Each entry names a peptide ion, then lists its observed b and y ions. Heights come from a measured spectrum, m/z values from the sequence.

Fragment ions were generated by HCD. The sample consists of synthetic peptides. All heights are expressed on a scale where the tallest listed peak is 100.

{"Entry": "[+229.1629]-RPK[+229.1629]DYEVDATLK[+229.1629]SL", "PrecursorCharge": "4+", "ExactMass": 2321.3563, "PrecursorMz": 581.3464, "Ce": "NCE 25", "ions": [[132.102,12,"y1"],[219.134,56,"y2"],[319.208,50,"b4+++"],[345.242,4,"y4++"],[395.765,8,"y5++"],[478.308,4,"b4++"],[487.942,50,"b8+++"],[511.621,21,"b9+++"],[545.303,56,"b10+++"],[576.392,100,"y3"],[582.998,29,"b11+++"],[624.361,4,"b6++"],[673.895,4,"b7++"],[689.476,29,"y4"],[702.084,40,"b12+++"],[731.094,4,"b13+++"],[731.409,44,"b8++"],[766.927,19,"b9++"],[790.524,15,"y5"],[817.451,17,"b10++"],[861.561,10,"y6"],[1367.762,4,"y10"]]}

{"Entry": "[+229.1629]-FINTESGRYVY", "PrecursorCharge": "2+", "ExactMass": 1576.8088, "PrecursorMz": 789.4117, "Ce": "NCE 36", "ions": [[182.081,9,"y1"],[281.150,10,"y2"],[377.239,100,"b1"],[490.323,50,"b2"],[567.809,63,"b8++"],[600.314,5,"y4"],[604.366,44,"b3"],[649.341,27,"b9++"],[657.336,9,"y5"],[698.875,19,"b10++"],[705.413,40,"b4"],[744.367,57,"y6"],[834.456,80,"b5"],[873.410,20,"y7"],[921.488,29,"b6"],[974.458,28,"y8"],[978.509,26,"b7"],[1088.501,73,"y9"],[1201.585,83,"y10"]]}

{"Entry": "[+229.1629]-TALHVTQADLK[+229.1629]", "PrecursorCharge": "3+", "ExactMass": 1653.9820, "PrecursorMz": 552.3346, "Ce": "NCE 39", "ions": [[326.703,80,"b4++"],[331.218,3,"b1"],[376.237,8,"b5++"],[376.276,30,"y1"],[402.255,18,"b2"],[426.761,13,"b6++"],[489.360,37,"y2"],[490.790,6,"b7++"],[515.339,100,"b3"],[526.309,2,"b8++"],[583.822,4,"b9++"],[604.387,21,"y3"],[652.398,28,"b4"],[675.424,24,"y4"],[751.466,28,"b5"],[803.482,9,"y5"],[904.530,14,"y6"],[1003.599,2,"y7"]]}

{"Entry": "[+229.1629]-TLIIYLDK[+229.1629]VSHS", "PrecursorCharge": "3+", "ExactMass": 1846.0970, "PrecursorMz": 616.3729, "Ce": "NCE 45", "ions": [[243.109,20,"y2"],[330.141,6,"y3"],[331.218,31,"b1"],[429.209,2,"y4"],[444.302,81,"b2"],[557.386,100,"b3"],[670.470,50,"b4"],[709.955,15,"b8++"],[786.467,4,"y5"],[833.533,13,"b5"],[901.494,2,"y6"],[946.617,3,"b6"],[1014.578,3,"y7"],[1061.644,8,"b7"]]}

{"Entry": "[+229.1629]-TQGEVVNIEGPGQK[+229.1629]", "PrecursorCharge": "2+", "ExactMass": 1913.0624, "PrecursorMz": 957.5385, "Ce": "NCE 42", "ions": [[331.218,61,"b1"],[376.276,61,"y1"],[459.276,31,"b2"],[504.334,10,"y2"],[516.298,23,"b3"],[561.356,6,"y3"],[645.341,100,"b4"],[658.409,28,"y4"],[715.430,39,"y5"],[744.409,41,"b5"],[843.477,19,"b6"],[844.473,20,"y6"],[957.520,27,"b7"],[1070.604,4,"b8"],[1071.600,6,"y8"],[1170.668,1,"y9"],[1199.647,2,"b9"]]}

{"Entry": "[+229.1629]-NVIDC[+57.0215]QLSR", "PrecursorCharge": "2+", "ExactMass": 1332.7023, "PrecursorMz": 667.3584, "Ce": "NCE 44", "ions": [[175.119,73,"y1"],[262.151,17,"y2"],[344.213,85,"b1"],[375.235,10,"y3"],[443.282,82,"b2"],[503.294,6,"y4"],[556.366,46,"b3"],[663.324,100,"y5"],[671.393,81,"b4"],[778.351,12,"y6"],[831.423,19,"b5"],[891.435,12,"y7"],[959.482,14,"b6"],[990.504,9,"y8"]]}

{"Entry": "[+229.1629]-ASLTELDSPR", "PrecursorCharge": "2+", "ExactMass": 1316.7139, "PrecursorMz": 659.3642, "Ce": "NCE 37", "ions": [[175.119,27,"y1"],[272.172,16,"y2"],[301.207,19,"b1"],[359.204,100,"y3"],[388.239,19,"b2"],[474.231,3,"y4"],[501.323,16,"b3"],[587.315,13,"y5"],[602.371,16,"b4"],[716.357,4,"y6"],[731.414,40,"b5"],[817.405,8,"y7"],[844.498,11,"b6"],[930.489,5,"y8"],[959.525,59,"b7"],[1017.521,15,"y9"],[1046.557,12,"b8"]]}

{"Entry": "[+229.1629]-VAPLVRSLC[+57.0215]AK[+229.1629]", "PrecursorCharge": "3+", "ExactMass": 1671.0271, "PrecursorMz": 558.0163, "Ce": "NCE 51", "ions": [[329.239,59,"b1"],[376.276,26,"y1"],[400.276,100,"b2"],[433.295,3,"b6++"],[447.313,23,"y2"],[497.328,14,"b3"],[607.344,25,"y3"],[610.413,45,"b4"],[636.887,2,"y9++"],[672.405,2,"y10++"],[709.481,10,"b5"],[720.428,8,"y4"],[807.460,12,"y5"],[1272.766,1,"y9"]]}

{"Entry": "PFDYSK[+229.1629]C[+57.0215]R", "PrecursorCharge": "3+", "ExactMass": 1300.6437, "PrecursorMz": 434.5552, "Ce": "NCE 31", "ions": [[175.119,6,"y1"],[245.128,3,"b2"],[360.155,3,"b3"],[390.223,5,"y4++"],[471.755,48,"y5++"],[529.269,64,"y6++"],[602.803,100,"y7++"]]}

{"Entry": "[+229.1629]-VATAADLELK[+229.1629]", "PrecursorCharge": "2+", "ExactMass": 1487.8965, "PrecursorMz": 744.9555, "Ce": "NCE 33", "ions": [[329.239,94,"b1"],[376.276,89,"y1"],[400.276,57,"b2"],[489.360,59,"y2"],[501.323,44,"b3"],[572.361,35,"b4"],[618.402,24,"y3"],[643.398,30,"b5"],[731.486,89,"y4"],[758.425,100,"b6"],[846.513,31,"y5"],[871.509,29,"b7"],[917.551,32,"y6"],[988.588,36,"y7"],[1000.551,58,"b8"],[1089.635,38,"y8"],[1113.635,26,"b9"],[1160.672,71,"y9"]]}

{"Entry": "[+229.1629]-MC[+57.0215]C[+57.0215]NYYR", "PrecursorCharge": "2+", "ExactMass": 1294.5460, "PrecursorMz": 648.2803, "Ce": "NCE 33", "ions": [[175.119,100,"y1"],[338.182,10,"y2"],[361.211,31,"b1"],[468.179,1,"y6++"],[501.246,7,"y3"],[521.241,21,"b2"],[615.289,7,"y4"],[681.272,13,"b3"],[775.319,7,"y5"],[795.315,42,"b4"],[935.350,18,"y6"],[958.378,36,"b5"],[1121.442,19,"b6"]]}